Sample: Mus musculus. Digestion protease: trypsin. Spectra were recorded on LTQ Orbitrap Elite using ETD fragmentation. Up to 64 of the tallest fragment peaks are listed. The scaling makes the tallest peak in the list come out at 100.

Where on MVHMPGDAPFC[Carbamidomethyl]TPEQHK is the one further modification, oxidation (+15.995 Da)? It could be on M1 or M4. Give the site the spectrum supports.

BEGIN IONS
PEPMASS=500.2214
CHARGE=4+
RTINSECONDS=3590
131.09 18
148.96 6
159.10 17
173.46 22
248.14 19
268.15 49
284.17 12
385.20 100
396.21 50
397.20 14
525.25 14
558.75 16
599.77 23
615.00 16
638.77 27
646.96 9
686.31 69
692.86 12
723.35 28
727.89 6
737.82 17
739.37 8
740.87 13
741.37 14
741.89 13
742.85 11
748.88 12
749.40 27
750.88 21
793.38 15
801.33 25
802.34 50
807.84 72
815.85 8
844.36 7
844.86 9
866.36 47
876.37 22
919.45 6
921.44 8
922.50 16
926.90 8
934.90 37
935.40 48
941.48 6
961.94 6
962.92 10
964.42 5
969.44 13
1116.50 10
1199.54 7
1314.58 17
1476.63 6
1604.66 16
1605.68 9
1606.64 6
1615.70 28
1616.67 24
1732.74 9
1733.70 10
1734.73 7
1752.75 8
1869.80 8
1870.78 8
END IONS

Modification at M4 explains c3 at 385.20, z14²⁺ at 807.84 and z15²⁺ at 876.37; modification at M1 does not. Site assignment: M4 (MVHM[Oxidation]PGDAPFC[Carbamidomethyl]TPEQHK).

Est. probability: 0.98
Matched peaks:
131.09  z1
248.14  c2
268.15  z2
284.17  y2
385.20  c3
396.21  z3
525.25  z4
558.75  c10²⁺
599.77  z10²⁺
638.77  c11²⁺
686.31  c6
723.35  z6
737.82  c13²⁺
739.37  y6
801.33  c7
802.34  c14²⁺
807.84  z14²⁺
866.36  c15²⁺
876.37  z15²⁺
934.90  c16²⁺
935.40  c16²⁺ iso1
1116.50  c10
1314.58  z11+H
1752.75  z15+H